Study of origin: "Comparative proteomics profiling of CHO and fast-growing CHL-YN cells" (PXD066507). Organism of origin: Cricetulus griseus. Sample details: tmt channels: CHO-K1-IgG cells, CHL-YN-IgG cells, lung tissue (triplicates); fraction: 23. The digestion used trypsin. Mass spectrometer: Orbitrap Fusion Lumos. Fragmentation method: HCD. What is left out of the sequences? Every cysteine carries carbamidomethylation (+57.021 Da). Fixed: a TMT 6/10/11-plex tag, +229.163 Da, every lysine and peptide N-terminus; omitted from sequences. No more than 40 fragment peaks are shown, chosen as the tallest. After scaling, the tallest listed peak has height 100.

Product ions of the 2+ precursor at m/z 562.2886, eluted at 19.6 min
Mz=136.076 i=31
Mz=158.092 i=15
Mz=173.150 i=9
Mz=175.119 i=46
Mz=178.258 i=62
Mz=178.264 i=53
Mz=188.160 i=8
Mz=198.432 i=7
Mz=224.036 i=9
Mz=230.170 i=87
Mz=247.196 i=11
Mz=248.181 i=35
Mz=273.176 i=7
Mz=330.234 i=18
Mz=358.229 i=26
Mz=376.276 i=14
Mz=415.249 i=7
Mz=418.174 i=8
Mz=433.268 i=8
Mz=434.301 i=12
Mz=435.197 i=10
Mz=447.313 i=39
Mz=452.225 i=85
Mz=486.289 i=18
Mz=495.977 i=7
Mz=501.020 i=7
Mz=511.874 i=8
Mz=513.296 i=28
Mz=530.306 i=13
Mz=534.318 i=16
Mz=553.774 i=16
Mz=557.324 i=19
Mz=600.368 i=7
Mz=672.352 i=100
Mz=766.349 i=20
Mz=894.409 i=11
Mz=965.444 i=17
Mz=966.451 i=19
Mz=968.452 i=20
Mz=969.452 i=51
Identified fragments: y1 = 175.12, y3 = 452.23, y7 = 766.35, b1 = 358.23, b2 = 415.25, b3 = 486.29, b4 = 557.32, b5 = 672.35, y1-NH3 = 158.09, y3-NH3 = 435.20, a1 = 330.23, precursor-NH3++ = 553.77, imm(Y) = 136.08, intact tag = 230.17
Candidate: QGAADYNR (prob. 99%)
PTMs: only the fixed ones
Molecular formula: C44[13C]4H75N14[15N]O16
Calculated monoisotopic mass: 1122.5621 Da
Cleavages seen: 6 of 7
Residues whose order the peaks leave open: Y6-N7